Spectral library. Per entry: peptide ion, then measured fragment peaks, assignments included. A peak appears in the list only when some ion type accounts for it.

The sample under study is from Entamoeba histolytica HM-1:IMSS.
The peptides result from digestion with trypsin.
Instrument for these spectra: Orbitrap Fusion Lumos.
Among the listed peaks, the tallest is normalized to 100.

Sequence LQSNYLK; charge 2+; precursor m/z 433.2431
101.071 / 45 "imm Q"
129.102 / 100 "y1-H2O"
130.086 / 38 "y1-NH3"
136.076 / 77 "imm Y"
147.113 / 73 "y1"
225.123 / 24 "b2-NH3"
242.150 / 31 "b2"
260.197 / 33 "y2"
330.140 / 7 "int QSN"
365.145 / 48 "int SNY"
367.695 / 13 "y6-H2O 2+"
423.260 / 11 "y3"
493.205 / 9 "int QSNY"
624.334 / 98 "y5"
734.386 / 13 "y6-H2O"
735.366 / 69 "y6-NH3"
752.392 / 46 "y6"
Posterior probability: 0.99